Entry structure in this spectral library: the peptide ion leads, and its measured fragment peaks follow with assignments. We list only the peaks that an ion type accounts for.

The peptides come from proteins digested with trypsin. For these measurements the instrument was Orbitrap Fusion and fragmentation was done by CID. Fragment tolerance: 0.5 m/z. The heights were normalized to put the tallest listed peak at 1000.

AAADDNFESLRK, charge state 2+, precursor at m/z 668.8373
597.99,1000 <y10++>
893.54,520 <y7+>
503.37,500 <y4+>
660.22,475 <parent-H2O++>
633.51,469 <y11++>
632.44,391 <y5+>
562.51,318 <y9++>
779.44,280 <y6+>
1008.52,208 <y8+>
1123.58,189 <y9+>
894.45,175 <y7+ iso1>
447.32,171 <y7++>
780.51,143 <y6+ iso1>
1194.64,134 <y10+>
1190.46,117 <b11+>
444.17,104 <b5+>
1009.52,103 <y8+ iso1>
1191.55,99 <b11+ iso1>
303.25,89 <y2+>
416.32,89 <y3+>
558.24,87 <b6+>
1124.59,85 <y9+ iso1>
687.37,80 <b7-H2O+>
329.21,74 <b4+>
1195.54,71 <y10+ iso1>
398.26,65 <y3-H2O+>
991.52,60 <y8-NH3+>
541.22,59 <b6-NH3+>
705.29,52 <b7+>
485.42,48 <y4-H2O+>
Match confidence: 99%

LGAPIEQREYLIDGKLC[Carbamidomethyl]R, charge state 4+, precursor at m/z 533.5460
631.08,1000 <y15+++>
673.79,809 <y17+++>
654.35,126 <y16+++>
517.82,52 <y12+++>
242.18,35 <b3+>
171.10,31 <b2+>
749.97,27 <b13++>
Match confidence: 99%

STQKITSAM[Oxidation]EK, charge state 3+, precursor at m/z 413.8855
526.47,1000 <y9++>
581.29,864 <y5+>
408.02,746 <parent-H2O+++>
682.16,446 <y6+>
494.11,282 <y4+>
321.30,244 <b6-H2O++>
341.77,236 <y6++>
558.36,220 <b5+>
291.27,174 <y5++>
189.07,149 <b2+>
398.22,147 <y7++>
160.97,87 <a2+>
423.13,86 <y3+>
Match confidence: 95%

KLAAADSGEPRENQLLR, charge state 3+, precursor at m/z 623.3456
870.73,1000 <y16++>
814.11,926 <y15++>
513.60,675 <y8++>
650.14,371 <y11++>
743.18,362 <y13++>
778.69,263 <y14++>
606.26,209 <y10++>
843.35,203 <b9+>
604.41,147 <b12-H2O++>
844.53,124 <b9+ iso1>
313.25,51 <b3+>
Match confidence: 99%